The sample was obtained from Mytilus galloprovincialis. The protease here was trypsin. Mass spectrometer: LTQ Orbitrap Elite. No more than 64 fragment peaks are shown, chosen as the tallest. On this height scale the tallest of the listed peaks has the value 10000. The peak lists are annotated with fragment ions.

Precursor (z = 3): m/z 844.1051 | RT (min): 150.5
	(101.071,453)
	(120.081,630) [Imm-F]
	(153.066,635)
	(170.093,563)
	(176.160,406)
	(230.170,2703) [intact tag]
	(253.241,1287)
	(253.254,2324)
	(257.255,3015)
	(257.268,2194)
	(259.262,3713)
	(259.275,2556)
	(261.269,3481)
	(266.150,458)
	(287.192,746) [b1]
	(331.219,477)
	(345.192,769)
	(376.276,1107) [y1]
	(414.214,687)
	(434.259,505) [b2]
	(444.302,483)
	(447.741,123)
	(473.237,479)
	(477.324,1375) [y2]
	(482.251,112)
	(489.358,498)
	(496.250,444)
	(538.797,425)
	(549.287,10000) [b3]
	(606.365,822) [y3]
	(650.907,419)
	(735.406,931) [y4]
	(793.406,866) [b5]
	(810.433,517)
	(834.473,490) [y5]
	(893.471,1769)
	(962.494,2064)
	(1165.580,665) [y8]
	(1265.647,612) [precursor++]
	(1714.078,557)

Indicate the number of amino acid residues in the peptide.
It contains 18 residues.

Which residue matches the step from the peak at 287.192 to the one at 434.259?
The match is phenylalanine (F): gap 147.067, residue mass 147.068.

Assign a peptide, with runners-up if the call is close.
[+229.1629]-GFDPFM[+15.9949]NLVVDESVEETK[+229.1629]
Match probability: 0.90

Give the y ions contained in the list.
y1, y2, y3, y4, y5 and y8.

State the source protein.
Sm protein G (MGAL_10B008898, A0A8B6GT15), residues 21 to 38.

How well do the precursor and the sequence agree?
The expected m/z is 844.0978, making the error +8.7 ppm.

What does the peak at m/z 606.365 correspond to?
The ion observed at m/z 606.365 is y3. It represents the last 3 residues (ETK), charge 1+.